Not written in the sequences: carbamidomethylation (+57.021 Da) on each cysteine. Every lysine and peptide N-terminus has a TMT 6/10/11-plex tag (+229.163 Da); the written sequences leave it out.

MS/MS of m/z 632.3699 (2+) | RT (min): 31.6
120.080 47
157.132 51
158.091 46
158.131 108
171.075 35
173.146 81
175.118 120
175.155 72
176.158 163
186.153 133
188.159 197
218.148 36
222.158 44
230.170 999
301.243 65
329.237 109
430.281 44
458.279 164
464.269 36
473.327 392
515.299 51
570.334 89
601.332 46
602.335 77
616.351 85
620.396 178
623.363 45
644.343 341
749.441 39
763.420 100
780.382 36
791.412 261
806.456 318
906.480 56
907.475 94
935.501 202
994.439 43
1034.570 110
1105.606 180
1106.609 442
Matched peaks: 473.327: y2 | 620.396: y3 | 749.441: y4 | 806.456: y5 | 935.501: y6 | 329.237: b1 | 458.279: b2 | 515.299: b3 | 644.343: b4 | 791.412: b5 | 301.243: a1 | 430.281: a2 | 616.351: a4 | 763.420: a5 | 623.363: precursor-H2O^2+ | 120.080: F immonium | 230.170: cleaved tag
Putative peptide: VEGEFPK 99%
Monoisotopic mass: 1262.7276 Da
Mass error: -1.9 ppm
Matched intensity: 60%
Bond coverage: 5 of 6
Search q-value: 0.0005

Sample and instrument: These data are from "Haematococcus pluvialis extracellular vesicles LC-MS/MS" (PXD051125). The study profiles the proteins of extracellular vesicles isolated from the culture medium of the microalga Haematococcus pluvialis at three growth stages (green vegetative motile, green nonmotile, red nonmotile cyst), grown under high light and sodium acetate stress. Two biological replicates per stage were TMT-labelled, pooled, and fractionated by HPLC before LC-MS/MS. The sample: organism: Haematococcus pluvialis; material: extracellular vesicles from culture medium; treatment: high light (350 µmol/m2/s) and sodium acetate (45 mM) stress; extract: exosome protein extraction kit, tryptic peptides; method: TMT labelling, HPLC fractionation, LC-MS/MS. Cleavage enzyme: trypsin.